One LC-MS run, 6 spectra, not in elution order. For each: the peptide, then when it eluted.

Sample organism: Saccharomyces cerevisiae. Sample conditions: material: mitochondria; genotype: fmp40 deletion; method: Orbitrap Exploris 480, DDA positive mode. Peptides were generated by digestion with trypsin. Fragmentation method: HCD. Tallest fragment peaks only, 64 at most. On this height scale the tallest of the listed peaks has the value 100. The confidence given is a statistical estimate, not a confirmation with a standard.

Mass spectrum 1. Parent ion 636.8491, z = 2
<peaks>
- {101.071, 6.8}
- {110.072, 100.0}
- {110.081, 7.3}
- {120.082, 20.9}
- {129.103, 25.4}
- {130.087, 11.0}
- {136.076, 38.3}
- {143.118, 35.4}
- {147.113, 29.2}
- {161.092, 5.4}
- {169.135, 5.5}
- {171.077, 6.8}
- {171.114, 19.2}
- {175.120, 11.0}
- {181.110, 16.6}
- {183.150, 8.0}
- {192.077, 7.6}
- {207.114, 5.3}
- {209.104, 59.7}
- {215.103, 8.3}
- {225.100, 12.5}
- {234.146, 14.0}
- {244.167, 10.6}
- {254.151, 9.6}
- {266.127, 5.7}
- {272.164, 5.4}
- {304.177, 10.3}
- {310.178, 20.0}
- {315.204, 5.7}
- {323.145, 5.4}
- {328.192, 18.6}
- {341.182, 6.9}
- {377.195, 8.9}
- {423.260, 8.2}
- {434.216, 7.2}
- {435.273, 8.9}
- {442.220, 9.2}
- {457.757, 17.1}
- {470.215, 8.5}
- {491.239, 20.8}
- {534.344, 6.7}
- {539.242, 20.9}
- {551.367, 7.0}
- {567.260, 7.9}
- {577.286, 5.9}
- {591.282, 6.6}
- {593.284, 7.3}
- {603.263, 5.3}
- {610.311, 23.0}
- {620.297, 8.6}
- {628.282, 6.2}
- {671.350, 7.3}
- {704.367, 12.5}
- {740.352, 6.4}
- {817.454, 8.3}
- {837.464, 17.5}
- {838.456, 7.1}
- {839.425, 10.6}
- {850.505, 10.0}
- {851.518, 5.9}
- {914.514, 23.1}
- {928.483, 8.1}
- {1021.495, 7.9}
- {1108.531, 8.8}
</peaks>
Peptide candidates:
1) GITSPILM[Oxidation]EAPK, probability 99%
Peak identities: 147.11 -> y1, 244.17 -> y2, 315.20 -> y3, 591.28 -> y5, 704.37 -> y6, 817.45 -> y7, 914.51 -> y8, 457.76 -> y8²⁺, 171.11 -> b2, 272.16 -> b3, 129.10 -> y1-H2O, 130.09 -> y1-NH3, 850.51 -> y8-CH4SO, 254.15 -> b3-H2O, 341.18 -> b4-H2O, 143.12 -> a2, 671.35 -> internal PILM[Oxidation]EA
Looks chimeric with: HALIVYDDLSK, 2+, precursor 637.35. Ions: 209.10 -> b2, 234.15 -> y2, 435.27 -> b4, 534.34 -> b5, 577.29 -> y5, 740.35 -> y6, 839.43 -> y7
RT: 41.4 min

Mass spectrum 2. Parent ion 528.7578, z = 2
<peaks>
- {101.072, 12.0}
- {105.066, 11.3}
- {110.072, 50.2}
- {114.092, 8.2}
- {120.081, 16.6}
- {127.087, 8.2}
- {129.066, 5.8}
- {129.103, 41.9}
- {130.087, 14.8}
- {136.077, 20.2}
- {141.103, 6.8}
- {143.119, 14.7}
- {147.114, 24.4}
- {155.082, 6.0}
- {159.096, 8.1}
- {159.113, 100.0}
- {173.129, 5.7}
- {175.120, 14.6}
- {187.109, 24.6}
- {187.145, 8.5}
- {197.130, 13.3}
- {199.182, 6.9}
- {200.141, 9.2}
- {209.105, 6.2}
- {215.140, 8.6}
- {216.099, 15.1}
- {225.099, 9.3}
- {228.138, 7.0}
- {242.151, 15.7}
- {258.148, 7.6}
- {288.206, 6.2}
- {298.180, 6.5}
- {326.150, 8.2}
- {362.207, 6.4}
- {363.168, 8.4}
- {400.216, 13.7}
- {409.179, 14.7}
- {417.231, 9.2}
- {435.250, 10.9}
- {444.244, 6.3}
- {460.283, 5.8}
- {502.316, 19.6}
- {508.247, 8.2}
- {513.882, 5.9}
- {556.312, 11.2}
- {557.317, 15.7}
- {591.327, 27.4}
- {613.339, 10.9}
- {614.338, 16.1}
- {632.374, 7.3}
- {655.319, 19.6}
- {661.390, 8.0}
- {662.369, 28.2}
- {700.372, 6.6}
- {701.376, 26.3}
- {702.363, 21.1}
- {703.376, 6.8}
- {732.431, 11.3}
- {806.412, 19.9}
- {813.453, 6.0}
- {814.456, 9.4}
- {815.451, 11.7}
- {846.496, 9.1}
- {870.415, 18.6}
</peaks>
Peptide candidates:
1) SVSQFVM[Oxidation]DK, probability 99%
Peak identities: 147.11 -> y1, 409.18 -> y3, 508.25 -> y4, 655.32 -> y5, 870.42 -> y7, 187.11 -> b2, 129.10 -> y1-H2O, 130.09 -> y1-NH3, 806.41 -> y7-CH4SO, 159.11 -> a2, 363.17 -> internal SQF, 101.07 -> immonium Q, 120.08 -> immonium F
Looks chimeric with: GAILSGPPGTGK, 2+, precursor 527.80. Ions: 129.07 -> b2, 242.15 -> b3, 362.21 -> y4, 556.31 -> y6, 613.34 -> y7, 700.37 -> y8, 813.45 -> y9
RT: 23.3 min

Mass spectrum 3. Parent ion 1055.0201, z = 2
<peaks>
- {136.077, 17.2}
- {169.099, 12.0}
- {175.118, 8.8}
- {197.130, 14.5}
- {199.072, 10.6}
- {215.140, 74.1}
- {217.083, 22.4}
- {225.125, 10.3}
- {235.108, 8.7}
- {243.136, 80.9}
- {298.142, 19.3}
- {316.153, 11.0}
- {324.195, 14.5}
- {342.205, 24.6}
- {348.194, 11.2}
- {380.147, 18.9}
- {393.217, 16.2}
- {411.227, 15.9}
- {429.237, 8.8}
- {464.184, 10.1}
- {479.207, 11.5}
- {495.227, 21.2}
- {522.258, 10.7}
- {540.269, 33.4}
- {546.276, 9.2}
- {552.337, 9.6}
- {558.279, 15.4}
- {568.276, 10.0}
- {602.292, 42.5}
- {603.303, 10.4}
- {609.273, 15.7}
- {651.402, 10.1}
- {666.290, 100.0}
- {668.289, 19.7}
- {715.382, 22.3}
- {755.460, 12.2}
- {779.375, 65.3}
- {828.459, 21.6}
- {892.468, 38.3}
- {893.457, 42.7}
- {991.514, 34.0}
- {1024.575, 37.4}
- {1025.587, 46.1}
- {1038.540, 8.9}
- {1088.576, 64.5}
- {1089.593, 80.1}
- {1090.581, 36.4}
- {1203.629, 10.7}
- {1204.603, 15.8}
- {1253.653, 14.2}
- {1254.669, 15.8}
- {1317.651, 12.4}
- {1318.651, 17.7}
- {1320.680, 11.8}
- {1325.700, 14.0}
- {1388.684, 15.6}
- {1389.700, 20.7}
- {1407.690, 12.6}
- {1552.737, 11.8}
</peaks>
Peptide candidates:
1) EIVSEYANDPVLLGNM[Oxidation]NSK, probability 99%
Peak identities: 348.19 -> y3, 495.23 -> y4, 609.27 -> y5, 666.29 -> y6, 779.38 -> y7, 892.47 -> y8, 991.51 -> y9, 1088.58 -> y10, 1317.65 -> y12, 1388.68 -> y13, 243.14 -> b2, 342.21 -> b3, 429.24 -> b4, 558.28 -> b5, 602.29 -> y6-CH4SO, 715.38 -> y7-CH4SO, 828.46 -> y8-CH4SO, 1253.65 -> y12-CH4SO, 225.13 -> b2-H2O, 324.20 -> b3-H2O, 411.23 -> b4-H2O, 540.27 -> b5-H2O, 215.14 -> a2, 197.13 -> internal PV, 199.07 -> internal SE-H2O, 217.08 -> internal SE, 235.11 -> internal YA, 298.14 -> internal VSE-H2O, 316.15 -> internal VSE, 380.15 -> internal SEY, 136.08 -> immonium Y, 1318.65 -> y12 iso1
RT: 49.9 min

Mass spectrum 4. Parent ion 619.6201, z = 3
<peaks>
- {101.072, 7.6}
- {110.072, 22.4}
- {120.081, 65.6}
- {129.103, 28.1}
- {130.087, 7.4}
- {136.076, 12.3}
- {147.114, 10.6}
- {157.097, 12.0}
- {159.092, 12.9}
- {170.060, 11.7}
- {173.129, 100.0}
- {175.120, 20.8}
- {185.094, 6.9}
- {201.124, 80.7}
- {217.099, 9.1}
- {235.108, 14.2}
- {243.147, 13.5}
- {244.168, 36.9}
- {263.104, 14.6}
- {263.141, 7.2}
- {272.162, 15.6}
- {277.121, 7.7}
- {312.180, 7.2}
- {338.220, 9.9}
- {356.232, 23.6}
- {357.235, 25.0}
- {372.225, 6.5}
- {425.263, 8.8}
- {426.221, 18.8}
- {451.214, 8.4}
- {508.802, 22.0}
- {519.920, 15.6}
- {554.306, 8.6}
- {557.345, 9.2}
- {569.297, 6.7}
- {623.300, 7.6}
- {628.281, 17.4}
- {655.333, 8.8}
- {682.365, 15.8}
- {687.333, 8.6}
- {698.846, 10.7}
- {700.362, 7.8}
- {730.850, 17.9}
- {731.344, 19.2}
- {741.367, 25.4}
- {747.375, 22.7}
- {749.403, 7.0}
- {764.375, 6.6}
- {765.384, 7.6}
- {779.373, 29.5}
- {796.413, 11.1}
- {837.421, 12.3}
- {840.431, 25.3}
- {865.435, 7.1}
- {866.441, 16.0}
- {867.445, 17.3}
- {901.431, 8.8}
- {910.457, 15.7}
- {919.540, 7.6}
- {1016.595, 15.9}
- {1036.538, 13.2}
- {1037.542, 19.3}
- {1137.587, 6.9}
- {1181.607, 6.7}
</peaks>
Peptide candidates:
1) FDIDNDGGLNNQELHR, probability 90%
Peak identities: 175.12 -> y1, 312.18 -> y2, 425.26 -> y3, 554.31 -> y4, 682.37 -> y5, 796.41 -> y6, 910.46 -> y7, 1137.59 -> y10, 569.30 -> y10²⁺, 263.10 -> b2, 779.37 -> y6-NH3, 235.11 -> a2, 101.07 -> immonium Q, 110.07 -> immonium H, 120.08 -> immonium F
RT: 35.4 min

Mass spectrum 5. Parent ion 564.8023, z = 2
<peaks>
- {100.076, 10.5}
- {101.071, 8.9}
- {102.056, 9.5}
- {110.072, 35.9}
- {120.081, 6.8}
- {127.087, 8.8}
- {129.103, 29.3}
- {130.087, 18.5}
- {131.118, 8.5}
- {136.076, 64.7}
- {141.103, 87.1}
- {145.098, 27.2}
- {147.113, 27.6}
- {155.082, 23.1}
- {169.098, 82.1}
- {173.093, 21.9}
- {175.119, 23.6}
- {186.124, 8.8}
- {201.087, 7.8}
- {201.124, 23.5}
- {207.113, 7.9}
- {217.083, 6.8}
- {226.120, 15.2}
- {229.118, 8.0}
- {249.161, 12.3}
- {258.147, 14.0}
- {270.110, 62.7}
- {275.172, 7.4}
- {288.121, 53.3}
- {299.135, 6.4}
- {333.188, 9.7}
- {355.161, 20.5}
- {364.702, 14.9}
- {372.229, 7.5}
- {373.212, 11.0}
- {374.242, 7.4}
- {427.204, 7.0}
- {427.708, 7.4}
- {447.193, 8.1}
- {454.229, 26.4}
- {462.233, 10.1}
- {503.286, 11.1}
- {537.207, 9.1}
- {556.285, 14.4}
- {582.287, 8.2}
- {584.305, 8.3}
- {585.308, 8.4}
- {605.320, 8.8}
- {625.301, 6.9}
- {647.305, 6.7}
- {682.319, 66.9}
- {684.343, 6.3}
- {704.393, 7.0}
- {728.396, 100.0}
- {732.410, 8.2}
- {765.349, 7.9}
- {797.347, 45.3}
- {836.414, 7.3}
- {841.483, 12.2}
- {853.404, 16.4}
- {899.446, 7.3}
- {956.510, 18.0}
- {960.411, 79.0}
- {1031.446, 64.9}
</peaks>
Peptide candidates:
1) ATDLPQEVQK, probability 99%
Peak identities: 147.11 -> y1, 275.17 -> y2, 374.24 -> y3, 503.29 -> y4, 728.40 -> y6, 364.70 -> y6²⁺, 841.48 -> y7, 956.51 -> y8, 173.09 -> b2, 288.12 -> b3, 129.10 -> y1-H2O, 130.09 -> y1-NH3, 258.15 -> y2-NH3, 155.08 -> b2-H2O, 270.11 -> b3-H2O, 836.41 -> b8-H2O, 145.10 -> a2, 556.29 -> prec-NH3²⁺, 355.16 -> internal PQE, 454.23 -> internal DLPQ, 582.29 -> internal PQEVQ, 101.07 -> immonium Q, 102.06 -> immonium E
RT: 17.2 min

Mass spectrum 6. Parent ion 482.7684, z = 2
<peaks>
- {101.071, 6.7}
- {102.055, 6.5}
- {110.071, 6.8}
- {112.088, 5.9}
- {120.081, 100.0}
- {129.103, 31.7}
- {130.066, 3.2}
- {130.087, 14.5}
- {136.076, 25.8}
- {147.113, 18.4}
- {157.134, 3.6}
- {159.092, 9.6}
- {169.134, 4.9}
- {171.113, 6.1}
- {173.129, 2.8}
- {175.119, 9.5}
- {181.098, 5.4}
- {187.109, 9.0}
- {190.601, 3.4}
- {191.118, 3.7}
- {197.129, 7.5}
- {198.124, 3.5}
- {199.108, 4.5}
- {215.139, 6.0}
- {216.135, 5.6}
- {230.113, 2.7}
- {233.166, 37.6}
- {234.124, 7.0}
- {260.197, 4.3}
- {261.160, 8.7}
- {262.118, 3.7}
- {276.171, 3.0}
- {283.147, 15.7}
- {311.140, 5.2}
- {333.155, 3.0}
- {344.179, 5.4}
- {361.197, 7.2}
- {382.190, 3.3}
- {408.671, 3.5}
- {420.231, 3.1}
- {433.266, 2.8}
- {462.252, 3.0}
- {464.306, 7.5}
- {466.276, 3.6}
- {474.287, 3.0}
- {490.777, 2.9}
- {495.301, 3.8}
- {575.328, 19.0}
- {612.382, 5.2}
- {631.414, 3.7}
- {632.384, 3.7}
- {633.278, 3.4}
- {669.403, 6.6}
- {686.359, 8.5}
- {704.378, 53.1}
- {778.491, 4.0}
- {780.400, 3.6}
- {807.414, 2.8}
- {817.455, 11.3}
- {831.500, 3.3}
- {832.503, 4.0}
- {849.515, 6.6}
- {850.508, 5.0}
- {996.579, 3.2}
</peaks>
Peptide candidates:
1) FLETIWR, probability 99%
Peak identities: 175.12 -> y1, 361.20 -> y2, 474.29 -> y3, 575.33 -> y4, 704.38 -> y5, 817.46 -> y6, 261.16 -> b2, 686.36 -> y5-H2O, 344.18 -> y5-NH3²⁺, 233.17 -> a2, 197.13 -> internal TI-H2O, 215.14 -> internal TI, 102.06 -> immonium E, 112.09 -> immonium R-NH3, 120.08 -> immonium F, 159.09 -> immonium W
RT: 57.8 min